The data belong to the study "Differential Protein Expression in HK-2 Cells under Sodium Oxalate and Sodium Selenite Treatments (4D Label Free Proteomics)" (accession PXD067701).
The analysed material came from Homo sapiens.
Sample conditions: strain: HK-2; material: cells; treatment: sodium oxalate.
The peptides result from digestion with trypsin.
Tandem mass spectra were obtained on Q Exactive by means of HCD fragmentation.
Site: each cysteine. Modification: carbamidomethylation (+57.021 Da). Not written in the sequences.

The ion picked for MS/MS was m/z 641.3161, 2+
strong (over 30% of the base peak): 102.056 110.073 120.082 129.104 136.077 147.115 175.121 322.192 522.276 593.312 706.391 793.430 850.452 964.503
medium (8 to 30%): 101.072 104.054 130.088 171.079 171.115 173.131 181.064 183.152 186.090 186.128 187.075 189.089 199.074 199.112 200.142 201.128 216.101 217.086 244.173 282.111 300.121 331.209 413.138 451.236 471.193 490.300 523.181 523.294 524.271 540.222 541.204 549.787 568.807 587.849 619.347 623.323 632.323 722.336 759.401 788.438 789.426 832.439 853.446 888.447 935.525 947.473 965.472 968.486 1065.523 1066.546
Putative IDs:
* ESTNGSLAAEFR | confident
Modifications: none; Chemical formula: C53H84N16O21; Precursor mass error: +14.0 ppm; Explained intensity: 52%; Backbone bonds with an ion: 10 of 11; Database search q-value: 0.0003; From protein: Signal transducer and activator of transcription 1-alpha/beta (STAT1, P42224); Taxon: Homo sapiens; Neutral mass: 1280.618 Da; Peptide ends: one end was not made by the enzyme; Stretches of unproven order: E1-S2
Identified fragments: a1 102.056, immonium F 120.082, internal SL-CO 173.131, y1 175.121, a2 189.089, b2-H2O 199.074, internal SL 201.128, internal TN 216.101, b2 217.086, b3-H2O 300.121, y2 322.192, y3 451.236, b5-H2O 471.193, y4 522.276, y10-H2O^2+ 524.271, y5 593.312, y6 706.391, y7 793.430, y8-H2O 832.439, y8 850.452, y9-NH3 947.473, y9 964.503